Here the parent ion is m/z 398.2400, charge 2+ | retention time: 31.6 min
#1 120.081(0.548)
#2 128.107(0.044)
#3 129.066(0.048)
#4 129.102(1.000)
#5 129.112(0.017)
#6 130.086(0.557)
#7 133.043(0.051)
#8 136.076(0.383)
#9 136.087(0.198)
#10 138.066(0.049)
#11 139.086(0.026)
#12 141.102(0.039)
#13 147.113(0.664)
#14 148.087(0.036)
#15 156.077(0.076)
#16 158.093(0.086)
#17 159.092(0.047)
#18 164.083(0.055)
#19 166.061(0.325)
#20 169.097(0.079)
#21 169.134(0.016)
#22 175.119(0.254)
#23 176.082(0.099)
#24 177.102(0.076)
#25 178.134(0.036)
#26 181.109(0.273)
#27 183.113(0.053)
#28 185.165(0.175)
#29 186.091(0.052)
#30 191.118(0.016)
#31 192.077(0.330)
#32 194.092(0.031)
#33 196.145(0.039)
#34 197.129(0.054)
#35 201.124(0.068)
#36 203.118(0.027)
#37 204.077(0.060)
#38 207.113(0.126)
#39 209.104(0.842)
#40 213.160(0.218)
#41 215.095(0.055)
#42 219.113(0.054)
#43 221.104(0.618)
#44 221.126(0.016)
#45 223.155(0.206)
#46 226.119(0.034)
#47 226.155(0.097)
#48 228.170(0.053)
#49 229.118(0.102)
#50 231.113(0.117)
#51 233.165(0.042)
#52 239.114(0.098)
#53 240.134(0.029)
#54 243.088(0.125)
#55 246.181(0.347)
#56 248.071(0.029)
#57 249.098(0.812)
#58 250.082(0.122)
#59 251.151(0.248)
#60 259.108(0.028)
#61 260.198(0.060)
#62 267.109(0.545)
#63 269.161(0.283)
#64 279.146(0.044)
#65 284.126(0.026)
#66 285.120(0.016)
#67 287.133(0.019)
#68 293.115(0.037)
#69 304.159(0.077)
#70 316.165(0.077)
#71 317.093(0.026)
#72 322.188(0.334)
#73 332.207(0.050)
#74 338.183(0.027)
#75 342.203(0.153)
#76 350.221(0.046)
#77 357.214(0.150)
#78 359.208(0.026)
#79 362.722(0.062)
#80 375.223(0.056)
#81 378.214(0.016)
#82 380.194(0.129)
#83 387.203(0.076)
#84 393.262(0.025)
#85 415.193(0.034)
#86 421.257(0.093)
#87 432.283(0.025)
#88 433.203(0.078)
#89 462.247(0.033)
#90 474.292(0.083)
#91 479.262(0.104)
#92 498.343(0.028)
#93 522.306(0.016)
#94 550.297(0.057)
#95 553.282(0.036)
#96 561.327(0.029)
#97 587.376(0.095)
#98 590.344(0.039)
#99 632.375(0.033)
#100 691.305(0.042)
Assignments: 147.11 [y1], 246.18 [y2], 375.22 [y3], 474.29 [y4], 587.38 [y5], 362.72 [y6(2+)], 209.10 [b2], 322.19 [b3], 421.26 [b4], 550.30 [b5], 129.10 [y1-H2O], 130.09 [y1-NH3], 228.17 [y2-H2O], 357.21 [y3-H2O], 181.11 [a2], 393.26 [a4], 522.31 [a5], 342.20 [LVE internal], 350.22 [HLV internal], 479.26 [HLVE internal]
Putative IDs:
1. AHLVEVK (99%)
Mods: none | Elemental formula: C36H62N10O10 | Theoretical neutral mass: 794.4650 Da | Precursor error: +0.5 ppm | Explained intensity: 37% | Organism: Treponema denticola | Neutral mass: 794.465 Da | Termini: one end was not made by the enzyme | Stretches of unproven order: none

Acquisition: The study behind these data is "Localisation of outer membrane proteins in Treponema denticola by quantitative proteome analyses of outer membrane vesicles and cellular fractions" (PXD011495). Taxon: Treponema denticola ATCC 35405. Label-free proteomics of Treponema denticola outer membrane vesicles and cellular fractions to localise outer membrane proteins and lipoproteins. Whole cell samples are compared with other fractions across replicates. Conditions of this sample: strain: ATCC 35405. Protein cleavage by trypsin. The fragmentation method was HCD, and the measurements were made on Q Exactive.